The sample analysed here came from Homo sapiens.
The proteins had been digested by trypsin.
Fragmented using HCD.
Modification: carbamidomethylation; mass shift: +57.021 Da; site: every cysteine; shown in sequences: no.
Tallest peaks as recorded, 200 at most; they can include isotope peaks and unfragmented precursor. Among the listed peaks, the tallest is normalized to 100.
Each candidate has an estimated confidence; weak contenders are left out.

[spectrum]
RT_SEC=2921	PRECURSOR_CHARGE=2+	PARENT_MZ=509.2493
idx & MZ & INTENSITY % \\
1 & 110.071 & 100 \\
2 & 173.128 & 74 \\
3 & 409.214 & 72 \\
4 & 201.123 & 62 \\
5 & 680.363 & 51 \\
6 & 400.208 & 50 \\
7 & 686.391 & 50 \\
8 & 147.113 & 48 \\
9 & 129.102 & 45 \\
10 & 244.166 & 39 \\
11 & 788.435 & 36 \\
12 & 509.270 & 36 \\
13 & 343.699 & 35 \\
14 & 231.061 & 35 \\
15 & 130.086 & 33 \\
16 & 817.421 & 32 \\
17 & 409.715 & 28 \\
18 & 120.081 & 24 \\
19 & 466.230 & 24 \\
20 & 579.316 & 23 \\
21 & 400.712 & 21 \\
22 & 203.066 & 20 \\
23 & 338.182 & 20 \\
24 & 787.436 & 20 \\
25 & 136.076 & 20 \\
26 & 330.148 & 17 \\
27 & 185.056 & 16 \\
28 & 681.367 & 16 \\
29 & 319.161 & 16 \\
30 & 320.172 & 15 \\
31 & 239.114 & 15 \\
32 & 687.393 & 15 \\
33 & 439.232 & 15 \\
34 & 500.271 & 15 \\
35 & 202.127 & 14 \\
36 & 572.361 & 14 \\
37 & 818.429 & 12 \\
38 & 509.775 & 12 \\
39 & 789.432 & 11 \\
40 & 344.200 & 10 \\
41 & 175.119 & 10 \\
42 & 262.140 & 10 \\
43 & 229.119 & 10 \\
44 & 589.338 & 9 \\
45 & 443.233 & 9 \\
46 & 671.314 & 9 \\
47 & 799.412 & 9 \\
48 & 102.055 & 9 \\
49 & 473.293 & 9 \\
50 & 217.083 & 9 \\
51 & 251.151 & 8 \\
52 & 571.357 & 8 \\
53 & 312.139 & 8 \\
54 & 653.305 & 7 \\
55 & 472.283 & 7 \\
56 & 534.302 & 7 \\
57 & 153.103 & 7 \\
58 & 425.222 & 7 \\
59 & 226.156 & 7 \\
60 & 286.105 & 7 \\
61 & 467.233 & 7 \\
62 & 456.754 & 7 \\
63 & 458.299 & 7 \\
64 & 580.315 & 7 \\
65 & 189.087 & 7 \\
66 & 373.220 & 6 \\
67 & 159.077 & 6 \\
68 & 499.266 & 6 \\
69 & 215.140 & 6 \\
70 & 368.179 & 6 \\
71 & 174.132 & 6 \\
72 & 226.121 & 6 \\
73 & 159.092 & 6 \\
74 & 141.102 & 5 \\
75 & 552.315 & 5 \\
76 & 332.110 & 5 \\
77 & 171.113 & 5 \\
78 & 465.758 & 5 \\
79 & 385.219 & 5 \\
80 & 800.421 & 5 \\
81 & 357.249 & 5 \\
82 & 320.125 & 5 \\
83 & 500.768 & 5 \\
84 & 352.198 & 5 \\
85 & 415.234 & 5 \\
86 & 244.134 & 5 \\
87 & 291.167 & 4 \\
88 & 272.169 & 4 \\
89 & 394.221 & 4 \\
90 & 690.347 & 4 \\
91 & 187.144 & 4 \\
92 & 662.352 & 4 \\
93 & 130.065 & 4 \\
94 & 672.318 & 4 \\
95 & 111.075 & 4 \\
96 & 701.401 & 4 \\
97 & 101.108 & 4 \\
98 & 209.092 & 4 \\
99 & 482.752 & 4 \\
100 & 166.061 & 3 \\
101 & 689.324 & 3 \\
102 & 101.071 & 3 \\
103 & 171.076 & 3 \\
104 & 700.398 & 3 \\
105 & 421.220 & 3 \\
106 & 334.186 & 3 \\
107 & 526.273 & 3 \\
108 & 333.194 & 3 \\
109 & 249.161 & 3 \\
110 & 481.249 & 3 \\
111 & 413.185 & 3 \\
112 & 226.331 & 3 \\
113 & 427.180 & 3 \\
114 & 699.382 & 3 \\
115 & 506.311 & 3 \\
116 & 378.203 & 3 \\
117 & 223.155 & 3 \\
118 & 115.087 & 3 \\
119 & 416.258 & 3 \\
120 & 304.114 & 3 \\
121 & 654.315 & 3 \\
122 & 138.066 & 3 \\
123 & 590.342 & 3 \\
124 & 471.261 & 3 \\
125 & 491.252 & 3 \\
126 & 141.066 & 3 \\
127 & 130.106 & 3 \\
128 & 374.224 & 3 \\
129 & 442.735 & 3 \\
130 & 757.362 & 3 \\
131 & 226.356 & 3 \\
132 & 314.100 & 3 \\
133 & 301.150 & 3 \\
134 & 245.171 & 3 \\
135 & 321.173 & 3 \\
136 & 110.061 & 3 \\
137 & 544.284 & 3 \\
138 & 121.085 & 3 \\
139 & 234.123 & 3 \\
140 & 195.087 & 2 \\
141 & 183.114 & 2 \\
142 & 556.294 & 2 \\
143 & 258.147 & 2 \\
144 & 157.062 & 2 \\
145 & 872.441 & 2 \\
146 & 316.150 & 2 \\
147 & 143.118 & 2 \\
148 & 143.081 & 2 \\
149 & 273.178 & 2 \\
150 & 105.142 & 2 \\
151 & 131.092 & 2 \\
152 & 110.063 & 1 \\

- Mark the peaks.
  101.108 (imm. K); 129.102 (y1-18); 130.086 (y1-17); 130.106 (y1-18 M+1); 147.113 (y1); 203.066 (a2); 226.156 (y2-18); 231.061 (b2); 244.166 (y2); 245.171 (y2 M+1); 304.114 (a3); 312.139 (internal TPM-18); 314.100 (b3-18); 330.148 (internal TPM); 332.110 (b3); 343.699 (y6^2+); 344.200 (y6^2+ M+1); 357.249 (y3); 385.219 (y7-18^2+); 394.221 (y7^2+); 442.735 (y8-18^2+); 443.233 (internal PMTL); 458.299 (y4); 589.338 (y5); 590.342 (y5 M+1); 686.391 (y6); 687.393 (y6 M+1); 787.436 (y7)

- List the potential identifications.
  #1 DDTPMTLPK - very high
Apparently also in the isolation window: DISEVVTPR [z=2] - 175.119 (y1); 229.119 (b2); 272.169 (y2); 316.150 (b3); 373.220 (y3); 571.357 (y5); 700.398 (y6)